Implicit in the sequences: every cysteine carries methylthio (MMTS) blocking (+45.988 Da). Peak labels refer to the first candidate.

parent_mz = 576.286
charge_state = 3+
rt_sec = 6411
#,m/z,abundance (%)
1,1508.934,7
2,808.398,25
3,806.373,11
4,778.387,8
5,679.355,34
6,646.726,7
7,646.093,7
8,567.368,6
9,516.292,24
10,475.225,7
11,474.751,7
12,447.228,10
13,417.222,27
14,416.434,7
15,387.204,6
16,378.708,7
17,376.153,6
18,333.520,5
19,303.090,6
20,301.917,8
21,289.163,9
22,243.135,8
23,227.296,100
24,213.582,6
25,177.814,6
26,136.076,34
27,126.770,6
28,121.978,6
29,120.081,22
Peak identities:
mz,ion
289.163,y2+ +NR
417.222,y3+ +Q
516.292,y4+ +V
679.355,y5+ +Y
808.398,y6+ +E
376.153,b3+ +YPD
475.225,b4+ +V
806.373,b7+ +PSF
447.228,a4+
243.135,int. LE
120.081,immonium F
136.076,immonium Y
Ranking: {"YPDVPSFLEYVQNR": "99%"}
Bond coverage: 8 of 13 | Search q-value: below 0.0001 | Measured neutral mass: 1725.836 Da | Stretches of unproven order: Y1-D3, P5-F7, N13-R14

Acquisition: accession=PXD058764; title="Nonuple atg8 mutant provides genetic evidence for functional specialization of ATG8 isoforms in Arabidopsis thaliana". The specimen is from Arabidopsis thaliana. Peptides were produced with trypsin as the protease. Acquired on Orbitrap Exploris 480 with HCD.